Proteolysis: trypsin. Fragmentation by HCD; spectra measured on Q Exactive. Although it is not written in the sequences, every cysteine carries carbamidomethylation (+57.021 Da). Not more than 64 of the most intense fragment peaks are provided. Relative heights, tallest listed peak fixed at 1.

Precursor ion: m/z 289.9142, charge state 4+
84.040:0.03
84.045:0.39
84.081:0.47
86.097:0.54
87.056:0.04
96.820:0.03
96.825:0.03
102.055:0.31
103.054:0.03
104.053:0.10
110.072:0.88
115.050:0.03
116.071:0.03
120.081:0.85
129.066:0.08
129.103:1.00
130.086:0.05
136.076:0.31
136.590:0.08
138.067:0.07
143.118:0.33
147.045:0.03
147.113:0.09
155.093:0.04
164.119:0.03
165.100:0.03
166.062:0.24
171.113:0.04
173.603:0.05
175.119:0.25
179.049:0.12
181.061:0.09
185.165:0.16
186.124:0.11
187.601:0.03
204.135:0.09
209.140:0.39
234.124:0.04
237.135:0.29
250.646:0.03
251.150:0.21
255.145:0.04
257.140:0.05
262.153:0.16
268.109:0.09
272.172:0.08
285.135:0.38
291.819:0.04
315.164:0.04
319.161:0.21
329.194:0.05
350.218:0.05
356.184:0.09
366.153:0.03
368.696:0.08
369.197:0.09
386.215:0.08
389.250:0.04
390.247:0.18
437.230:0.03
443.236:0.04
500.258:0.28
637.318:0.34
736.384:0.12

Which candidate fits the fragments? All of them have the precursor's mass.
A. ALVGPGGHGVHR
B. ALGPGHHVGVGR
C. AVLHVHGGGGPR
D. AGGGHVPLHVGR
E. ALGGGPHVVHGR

The answer is AVLHVHGGGGPR, option C. Per candidate, the matched b and y ions number 3 for A, 2 for B, 15 for C, 2 for D and 2 for E.

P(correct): 99%
Fragment ions:
ion	m/z
imm L/I	86.097
imm H	110.072
y2++	136.590
a2	143.118
y3++	165.100
b2	171.113
y1	175.119
y2-NH3	255.145
y2	272.172
y9+++	291.819
y7++	319.161
y3	329.194
int VLH	350.218
y8++	368.696
y4	386.215
y9++	437.230
y5	443.236
y6	500.258
y7	637.318
y8	736.384